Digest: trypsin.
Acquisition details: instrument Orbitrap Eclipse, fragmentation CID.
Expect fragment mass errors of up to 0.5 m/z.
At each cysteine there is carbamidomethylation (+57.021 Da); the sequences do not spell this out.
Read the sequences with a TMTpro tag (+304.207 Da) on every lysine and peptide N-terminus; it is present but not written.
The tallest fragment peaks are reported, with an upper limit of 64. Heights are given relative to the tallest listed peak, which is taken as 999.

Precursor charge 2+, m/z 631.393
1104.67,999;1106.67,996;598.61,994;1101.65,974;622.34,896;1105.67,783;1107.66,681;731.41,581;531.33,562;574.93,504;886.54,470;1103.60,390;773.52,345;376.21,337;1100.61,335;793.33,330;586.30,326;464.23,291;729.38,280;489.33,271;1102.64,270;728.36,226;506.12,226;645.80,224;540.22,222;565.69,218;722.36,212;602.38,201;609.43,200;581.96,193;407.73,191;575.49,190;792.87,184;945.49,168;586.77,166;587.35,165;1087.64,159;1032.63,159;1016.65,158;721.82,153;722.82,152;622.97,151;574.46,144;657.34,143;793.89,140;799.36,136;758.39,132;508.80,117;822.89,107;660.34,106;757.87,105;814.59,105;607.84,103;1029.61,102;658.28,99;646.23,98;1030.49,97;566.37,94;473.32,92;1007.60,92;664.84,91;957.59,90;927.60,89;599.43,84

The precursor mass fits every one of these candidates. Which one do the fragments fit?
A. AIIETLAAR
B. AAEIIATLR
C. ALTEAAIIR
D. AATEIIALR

It's A: AIIETLAAR.

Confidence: almost certain
Fragment assignments: 531.33 is y5; 660.34 is y6; 773.52 is y7; 886.54 is y8; 376.21 is b1; 489.33 is b2; 602.38 is b3; 731.41 is b4; 1016.65 is b7; 1087.64 is b8; 814.59 is b5-H2O; 927.60 is b6-H2O; 574.46 is a3; 622.34 is parent-H2O++